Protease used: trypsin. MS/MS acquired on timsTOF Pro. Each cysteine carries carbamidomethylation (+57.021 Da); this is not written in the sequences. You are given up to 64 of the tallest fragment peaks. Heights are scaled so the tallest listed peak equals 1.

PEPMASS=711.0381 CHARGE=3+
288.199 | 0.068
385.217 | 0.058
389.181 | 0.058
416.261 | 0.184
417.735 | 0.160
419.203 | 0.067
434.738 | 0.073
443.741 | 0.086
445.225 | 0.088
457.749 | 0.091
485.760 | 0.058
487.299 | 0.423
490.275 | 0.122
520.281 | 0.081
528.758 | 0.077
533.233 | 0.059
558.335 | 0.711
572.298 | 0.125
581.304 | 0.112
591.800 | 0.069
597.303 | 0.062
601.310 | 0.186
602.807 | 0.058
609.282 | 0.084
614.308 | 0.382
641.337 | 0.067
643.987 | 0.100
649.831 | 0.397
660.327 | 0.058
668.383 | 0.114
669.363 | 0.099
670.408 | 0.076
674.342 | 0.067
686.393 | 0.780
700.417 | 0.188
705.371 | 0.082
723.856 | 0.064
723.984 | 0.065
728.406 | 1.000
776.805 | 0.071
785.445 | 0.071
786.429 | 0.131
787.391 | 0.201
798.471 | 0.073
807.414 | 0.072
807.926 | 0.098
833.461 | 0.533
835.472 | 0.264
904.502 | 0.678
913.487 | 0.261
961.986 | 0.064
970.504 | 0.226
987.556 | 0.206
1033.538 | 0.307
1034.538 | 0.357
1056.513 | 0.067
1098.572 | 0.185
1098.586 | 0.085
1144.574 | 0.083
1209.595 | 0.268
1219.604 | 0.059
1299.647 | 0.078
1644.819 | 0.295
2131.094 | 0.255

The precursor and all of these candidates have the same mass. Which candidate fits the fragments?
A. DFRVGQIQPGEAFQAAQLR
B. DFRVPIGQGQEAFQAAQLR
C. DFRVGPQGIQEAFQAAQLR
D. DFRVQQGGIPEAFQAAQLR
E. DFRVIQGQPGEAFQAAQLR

(B)
Matched b and y ion counts: 15 for A, 20 for B, 18 for C, 15 for D and 15 for E.

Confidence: secure
Assignments: 288.199 = y2, 416.261 = y3, 419.203 = b3, 485.760 = b9^2+, 487.299 = y4, 558.335 = y5, 572.298 = y10-H2O^2+, 581.304 = y10^2+, 601.310 = y11-NH3^2+, 614.308 = b11^2+, 649.831 = b12^2+, 669.363 = y6-NH3, 686.393 = y6, 700.417 = a6, 705.371 = precursor-NH3^3+, 728.406 = b6, 787.391 = b14^2+, 807.414 = y15^2+, 833.461 = y7, 904.502 = y8, 913.487 = b8, 970.504 = b9, 1033.538 = y9, 1034.538 = y9 iso1, 1098.572 = b10, 1144.574 = y10-NH3, 1209.595 = b11-H2O, 1644.819 = b15, 2131.094 = precursor